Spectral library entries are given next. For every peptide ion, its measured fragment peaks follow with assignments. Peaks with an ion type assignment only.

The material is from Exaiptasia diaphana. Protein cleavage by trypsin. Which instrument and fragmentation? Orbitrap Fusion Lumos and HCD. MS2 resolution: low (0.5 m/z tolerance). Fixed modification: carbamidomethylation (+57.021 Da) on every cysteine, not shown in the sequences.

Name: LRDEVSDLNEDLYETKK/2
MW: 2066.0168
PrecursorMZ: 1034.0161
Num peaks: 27
129.3 856 y1-H2O
136.2 274 immonium Y
147.3 158 y1
253.3 132 b2-NH3
275.3 301 y2
359.3 145 y3-NH3
376.4 449 y3
385.4 153 b3
487.4 136 y4-H2O
505.5 216 y4
514.4 194 b4
613.4 190 b5
668.5 193 y5
700.5 164 b6
781.6 257 y6
815.5 808 b7
816.5 247 b7 isotope
896.6 139 y7
928.6 225 b8
1025.4 686 precursor-H2O 2+
1042.6 157 b9
1171.6 212 b10
1252.7 185 y10
1286.7 999 b11
1287.7 462 b11 isotope
1399.8 299 b12
1400.8 152 b12 isotope
P(correct): 0.99

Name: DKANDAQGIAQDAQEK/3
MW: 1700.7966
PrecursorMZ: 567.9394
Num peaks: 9
129.2 559 y1-H2O
147.2 229 y1
215.2 999 b4 2+
544.3 215 b5 or y10 2+
590.3 236 y5
701.4 182 y6-NH3
718.4 368 y6
789.4 471 y7
800.5 364 b8
P(correct): 0.99